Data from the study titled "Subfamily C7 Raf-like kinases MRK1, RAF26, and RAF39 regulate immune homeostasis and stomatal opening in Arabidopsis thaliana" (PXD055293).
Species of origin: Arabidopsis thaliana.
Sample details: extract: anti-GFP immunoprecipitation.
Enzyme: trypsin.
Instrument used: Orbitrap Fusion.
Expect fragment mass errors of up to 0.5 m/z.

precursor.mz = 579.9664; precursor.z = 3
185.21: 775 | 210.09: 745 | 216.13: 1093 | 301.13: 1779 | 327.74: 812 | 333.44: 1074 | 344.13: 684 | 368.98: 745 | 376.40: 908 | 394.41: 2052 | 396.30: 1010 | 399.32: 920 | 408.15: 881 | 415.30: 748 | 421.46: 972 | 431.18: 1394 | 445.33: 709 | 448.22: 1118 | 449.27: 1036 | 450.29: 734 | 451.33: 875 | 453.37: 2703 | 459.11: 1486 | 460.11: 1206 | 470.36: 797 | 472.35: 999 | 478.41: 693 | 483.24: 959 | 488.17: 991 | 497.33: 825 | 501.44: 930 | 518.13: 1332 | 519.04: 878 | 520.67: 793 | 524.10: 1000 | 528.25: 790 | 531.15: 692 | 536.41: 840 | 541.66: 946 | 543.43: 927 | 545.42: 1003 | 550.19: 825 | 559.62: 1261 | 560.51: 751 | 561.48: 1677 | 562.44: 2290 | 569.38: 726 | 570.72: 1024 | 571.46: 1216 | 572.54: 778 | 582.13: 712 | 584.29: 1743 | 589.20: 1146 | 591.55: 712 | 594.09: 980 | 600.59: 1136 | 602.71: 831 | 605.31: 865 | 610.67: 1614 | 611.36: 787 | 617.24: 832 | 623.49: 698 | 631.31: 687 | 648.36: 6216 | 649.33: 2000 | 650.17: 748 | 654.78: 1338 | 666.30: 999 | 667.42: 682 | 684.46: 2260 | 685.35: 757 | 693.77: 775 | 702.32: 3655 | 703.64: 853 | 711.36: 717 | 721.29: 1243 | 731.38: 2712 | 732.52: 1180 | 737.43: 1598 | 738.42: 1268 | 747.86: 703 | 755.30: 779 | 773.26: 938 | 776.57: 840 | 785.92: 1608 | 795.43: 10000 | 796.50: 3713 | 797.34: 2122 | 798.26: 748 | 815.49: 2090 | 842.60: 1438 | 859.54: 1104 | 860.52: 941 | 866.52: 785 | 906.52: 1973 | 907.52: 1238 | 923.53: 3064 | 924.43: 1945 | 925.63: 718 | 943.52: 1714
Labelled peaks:
mz,ion
301.13,y3+ +GPK
448.22,y4+ +M(ox)
648.36,y6+ +SL
795.43,y7+ +F
923.53,y8+ +Q
562.44,y10++ +SL
216.13,b2+ +SK
344.13,b3+ +Q
702.32,b7+
815.49,b8+ +L
408.15,b8++
943.52,b9+ +Q
472.35,b9++
747.86,b14++
631.31,y6-NH3+
431.18,b4+ or y4-NH3+
649.33,y6+ M+1
924.43,y8+ M+1
Match: SKQSSPSLQFSLM(ox)GPK
Assignment confidence: confident
Modified residues: oxidation on M13 | Monoisotopic mass: 1736.8767 Da | Share of listed intensity explained: 32% | Observed mass: 1736.877 Da | Residues the ladder does not order: S1-K2, S4-P6, S11-L12, P15-K16